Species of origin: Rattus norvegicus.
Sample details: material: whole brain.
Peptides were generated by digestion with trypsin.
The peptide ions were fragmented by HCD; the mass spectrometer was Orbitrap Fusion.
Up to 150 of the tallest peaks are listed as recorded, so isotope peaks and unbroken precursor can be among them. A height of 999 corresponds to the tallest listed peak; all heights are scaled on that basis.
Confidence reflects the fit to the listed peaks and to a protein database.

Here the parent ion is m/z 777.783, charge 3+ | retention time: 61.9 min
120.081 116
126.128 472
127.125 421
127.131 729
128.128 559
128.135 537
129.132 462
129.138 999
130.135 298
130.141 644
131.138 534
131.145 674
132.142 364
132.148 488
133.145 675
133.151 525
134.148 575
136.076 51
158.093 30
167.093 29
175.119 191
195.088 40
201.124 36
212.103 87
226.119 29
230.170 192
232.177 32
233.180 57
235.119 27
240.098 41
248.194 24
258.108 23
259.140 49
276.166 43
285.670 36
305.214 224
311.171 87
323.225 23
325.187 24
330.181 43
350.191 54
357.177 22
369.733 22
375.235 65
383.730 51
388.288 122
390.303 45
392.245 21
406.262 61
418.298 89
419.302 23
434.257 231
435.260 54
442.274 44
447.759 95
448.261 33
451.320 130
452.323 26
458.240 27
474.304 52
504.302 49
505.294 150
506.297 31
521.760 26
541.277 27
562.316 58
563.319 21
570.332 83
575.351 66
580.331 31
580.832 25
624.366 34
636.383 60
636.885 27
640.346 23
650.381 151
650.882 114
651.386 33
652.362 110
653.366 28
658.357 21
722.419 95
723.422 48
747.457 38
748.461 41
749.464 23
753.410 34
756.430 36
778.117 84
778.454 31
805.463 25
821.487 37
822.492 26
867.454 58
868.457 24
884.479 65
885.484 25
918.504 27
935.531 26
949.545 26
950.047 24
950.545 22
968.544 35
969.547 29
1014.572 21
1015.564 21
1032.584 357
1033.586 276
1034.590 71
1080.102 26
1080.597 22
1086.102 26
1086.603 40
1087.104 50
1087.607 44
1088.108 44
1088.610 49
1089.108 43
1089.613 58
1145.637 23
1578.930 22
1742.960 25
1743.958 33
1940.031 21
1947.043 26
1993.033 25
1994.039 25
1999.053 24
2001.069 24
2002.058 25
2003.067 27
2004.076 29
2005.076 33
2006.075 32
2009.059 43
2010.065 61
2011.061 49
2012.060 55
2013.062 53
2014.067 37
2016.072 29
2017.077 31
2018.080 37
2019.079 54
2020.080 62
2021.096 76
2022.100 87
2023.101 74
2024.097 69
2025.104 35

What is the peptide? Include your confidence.
(+304.21)-EAFTNK(+304.21)PNVFTVVTR 0.99

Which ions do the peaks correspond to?
175.12 = y1+, 276.17 = y2+, 375.24 = y3+, 474.30 = y4+, 575.35 = y5+, 722.42 = y6+, 821.49 = y7+, 935.53 = y8+, 1032.58 = y9+, 1578.93 = y11+, 949.55 = y14++, 434.26 = b1+, 505.29 = b2+, 652.36 = b3+, 753.41 = b4+, 867.45 = b5+, 650.38 = b6++, 805.46 = b9++, 158.09 = y1-NH3+, 259.14 = y2-NH3+, 918.50 = y8-NH3+, 1014.57 = y9-H2O+, 406.26 = a1+, 624.37 = a3+, 201.12 = int. TV, 212.10 = int. PN, 311.17 = int. PNV, 458.24 = int. PNVF, 658.36 = int. PNVFTV, 120.08 = imm F, 305.21 = tag ion, 126.13 = tag reporter, 127.13 = tag reporter, 127.13 = tag reporter, 128.13 = tag reporter, 128.14 = tag reporter, 129.13 = tag reporter, 129.14 = tag reporter, 130.14 = tag reporter, 130.14 = tag reporter, 131.14 = tag reporter, 131.15 = tag reporter, 132.14 = tag reporter, 132.15 = tag reporter, 133.15 = tag reporter, 133.15 = tag reporter, 134.15 = tag reporter, 435.26 = b1+ isotope, 506.30 = b2+ isotope, 650.88 = b6++ isotope, 651.39 = b6++ 2nd isotope, 653.37 = b3+ isotope, 723.42 = y6+ isotope, 822.49 = y7+ isotope, 868.46 = b5+ isotope, 950.05 = y14++ isotope, 950.55 = y14++ 2nd isotope, 1033.59 = y9+ isotope, 1034.59 = y9+ 2nd isotope

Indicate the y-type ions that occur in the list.
y1, y2, y3, y4, y5, y6, y7, y8, y9, y11 and y14.